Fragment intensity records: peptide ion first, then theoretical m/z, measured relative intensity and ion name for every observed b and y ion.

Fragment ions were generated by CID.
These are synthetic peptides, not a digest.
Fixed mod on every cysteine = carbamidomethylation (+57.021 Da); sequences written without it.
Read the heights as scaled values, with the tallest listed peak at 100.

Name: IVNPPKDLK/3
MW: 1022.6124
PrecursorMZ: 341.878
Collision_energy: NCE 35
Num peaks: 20
147.113 10 y1
188.116 1 y3^2+
213.160 20 b2
252.163 1 y4^2+
260.197 41 y2
325.205 8 b6^2+
327.203 15 b3
349.216 17 y6^2+
375.224 3 y3
382.719 18 b7^2+
406.237 83 y7^2+
424.255 2 b4
439.261 25 b8^2+
455.771 100 y8^2+
503.319 1 y4
521.308 1 b5
600.372 3 y5
649.403 1 b6
697.424 16 y6
764.430 1 b7

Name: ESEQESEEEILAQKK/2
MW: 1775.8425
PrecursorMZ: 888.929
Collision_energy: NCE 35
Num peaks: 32
275.208 9 y2
346.124 5 b3
403.266 14 y3
415.261 1 y7^2+
474.183 60 b4
474.303 60 y4
479.782 1 y8^2+
544.303 2 y9^2+
587.388 65 y5
603.226 11 b5
652.341 8 y11^2+
690.258 4 b6
700.472 35 y6
716.370 36 y12^2+
780.891 31 y13^2+
815.876 9 b14^2+
819.300 7 b7
824.407 58 y14^2+
829.514 41 y7
948.343 7 b8
958.557 48 y8
1077.385 16 b9
1087.599 28 y9
1174.631 100 y10
1190.469 19 b10
1303.554 47 b11
1303.674 47 y11
1374.591 10 b12
1431.733 6 y12
1502.649 4 b13
1560.775 1 y13
1630.744 3 b14

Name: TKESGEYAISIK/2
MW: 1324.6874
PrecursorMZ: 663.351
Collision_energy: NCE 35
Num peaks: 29
230.150 16 b2
260.197 2 y2
347.229 14 y3
359.193 18 b3
398.180 1 b7^2+
412.232 1 y7^2+
433.698 1 b8^2+
440.742 1 y8^2+
446.225 5 b4
460.313 6 y4
484.258 1 y9^2+
490.240 1 b9^2+
503.246 2 b5
531.350 7 y5
533.756 1 b10^2+
590.298 1 b11^2+
612.827 18 y11^2+
632.289 8 b6
694.413 12 y6
795.352 4 b7
823.456 6 y7
866.389 5 b8
880.477 23 y8
967.509 62 y9
979.473 14 b9
1066.505 5 b10
1096.552 100 y10
1179.589 7 b11
1224.647 1 y11

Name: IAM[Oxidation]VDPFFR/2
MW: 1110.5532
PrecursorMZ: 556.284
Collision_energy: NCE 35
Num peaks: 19
175.119 2 y1
185.128 4 b2
322.187 3 y2
332.164 20 b3
341.171 1 y5^2+
390.706 1 y6^2+
431.232 13 b4
464.223 100 y7^2+
469.256 1 y3
499.742 34 y8^2+
546.259 35 b5
566.309 59 y4
643.312 1 b6
681.336 55 y5
780.404 62 y6
790.380 3 b7
927.439 24 y7
937.449 4 b8
998.476 5 y8

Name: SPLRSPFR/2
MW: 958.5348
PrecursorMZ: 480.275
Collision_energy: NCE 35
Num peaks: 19
175.119 46 y1
185.092 8 b2
271.158 2 b5^2+
298.176 5 b3
319.685 3 b6^2+
322.187 4 y2
331.690 13 y5^2+
388.232 13 y6^2+
393.219 16 b7^2+
419.240 25 y3
436.759 9 y7^2+
454.277 26 b4
506.272 53 y4
541.309 12 b5
638.362 3 b6
662.373 3 y5
775.457 1 y6
785.430 100 b7
872.510 1 y7

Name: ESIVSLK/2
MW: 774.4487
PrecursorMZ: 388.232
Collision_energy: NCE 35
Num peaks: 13
147.113 3 y1
217.082 1 b2
223.652 1 y4^2+
260.197 9 y2
280.194 3 y5^2+
323.710 1 y6^2+
330.166 1 b3
347.229 100 y3
429.234 1 b4
446.297 21 y4
559.381 3 y5
629.350 1 b6
646.413 1 y6

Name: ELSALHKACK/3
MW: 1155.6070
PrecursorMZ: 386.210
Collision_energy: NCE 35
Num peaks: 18
147.113 1 y1
243.134 6 b2
253.641 9 y4^2+
307.143 3 y2
322.171 14 y5^2+
330.166 24 b3
378.181 4 y3
378.713 14 y6^2+
390.224 1 b7^2+
414.231 34 y7^2+
457.747 100 y8^2+
505.758 21 b9^2+
506.276 21 y4
514.287 6 b5
514.289 6 y9^2+
643.334 1 y5
756.419 1 y6
914.488 1 y8

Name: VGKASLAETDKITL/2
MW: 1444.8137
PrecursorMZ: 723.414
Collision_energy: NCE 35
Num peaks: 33
233.150 3 y2
285.192 1 b3
314.195 1 b7^2+
346.234 1 y3
356.229 6 b4
410.227 1 y7^2+
429.240 1 b9^2+
443.261 4 b5
474.329 3 y4
486.753 1 b10^2+
502.287 1 y9^2+
550.801 7 b11^2+
556.345 10 b6
581.322 2 y11^2+
589.356 3 y5
607.343 35 b12^2+
627.382 17 b7
645.369 7 y12^2+
657.867 100 b13^2+
690.403 19 y6
756.425 24 b8
819.446 10 y7
857.473 5 b9
890.483 8 y8
972.500 7 b10
1003.567 4 y9
1090.599 11 y10
1100.595 8 b11
1161.636 4 y11
1213.679 11 b12
1289.731 1 y12
1314.726 1 b13
1346.753 1 y13